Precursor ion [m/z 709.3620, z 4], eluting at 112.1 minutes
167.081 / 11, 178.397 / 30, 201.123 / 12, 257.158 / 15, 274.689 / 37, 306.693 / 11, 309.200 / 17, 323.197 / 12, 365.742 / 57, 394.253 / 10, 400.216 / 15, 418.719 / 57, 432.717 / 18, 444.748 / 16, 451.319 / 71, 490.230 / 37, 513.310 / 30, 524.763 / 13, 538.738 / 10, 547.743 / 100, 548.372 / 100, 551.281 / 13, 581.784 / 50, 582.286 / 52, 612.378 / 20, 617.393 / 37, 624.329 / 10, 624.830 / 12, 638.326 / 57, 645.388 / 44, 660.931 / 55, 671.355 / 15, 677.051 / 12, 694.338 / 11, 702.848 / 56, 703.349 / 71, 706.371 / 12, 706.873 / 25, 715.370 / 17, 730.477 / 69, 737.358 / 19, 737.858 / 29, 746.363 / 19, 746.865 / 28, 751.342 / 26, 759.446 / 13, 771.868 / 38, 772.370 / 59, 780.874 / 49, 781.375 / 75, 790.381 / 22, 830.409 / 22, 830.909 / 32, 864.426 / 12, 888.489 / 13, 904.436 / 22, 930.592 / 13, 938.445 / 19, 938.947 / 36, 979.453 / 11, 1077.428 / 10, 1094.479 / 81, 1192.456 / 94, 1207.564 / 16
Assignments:
451.32: y1
548.37: y2
274.69: y2 2+
715.37: y3
513.31: b2
257.16: b2 2+
612.38: b3
306.69: b3 2+
759.45: b4
888.49: b5
444.75: b5 2+
524.76: b6 2+
581.78: b7 2+
638.33: b8 2+
702.85: b9 2+
746.36: b10 2+
617.39: y3-H3PO4
309.20: y3-H3PO4 2+
730.48: y4-H3PO4
365.74: y4-H3PO4 2+
930.59: y6-H3PO4
706.87: y10-H2O 2+
694.34: b9-NH3 2+
737.36: b10-H2O 2+
780.87: b11-H2O 2+
830.41: b12-H2O 2+
938.45: b14-H2O 2+
201.12: SI internal
582.29: b7 2+ iso1
703.35: b9 2+ iso1
737.86: b10-H2O 2+ iso1
746.87: b10 2+ iso1
781.38: b11-H2O 2+ iso1
830.91: b12-H2O 2+ iso1
938.95: b14-H2O 2+ iso1
Candidates:
1. [TMTpro]-AHVFEC[Carbamidomethyl]NLESSVESIIS[Phospho]PK[TMTpro] (confidence 99%)
Modifications: a TMTpro tag on the N-terminus, carbamidomethylation on C6, phosphorylation on S17 and a TMTpro tag on K19
Elemental formula: C109[13C]14H199N26[15N]4O41PS
Error: -1.0 ppm
Explained intensity: 58%
Backbone bonds with an ion: 12 of 18
Protein's organism: Homo sapiens
Order taken from the database: A1-H2, S11-I16

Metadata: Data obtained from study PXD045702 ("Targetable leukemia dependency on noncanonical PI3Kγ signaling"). Biological source: Homo sapiens. Urea lysis, reduction/alkylation, LysC/trypsin digestion, TMTpro-18plex labelling, Fe-NTA phosphopeptide enrichment (mini-phos), StageTip desalting; nanoLC on Accucore C18 column, Orbitrap Fusion Lumos with FAIMSpro, high-resolution MS2. Proteolytic enzyme: trypsin. Instrument = Orbitrap Fusion Lumos; fragmentation = HCD.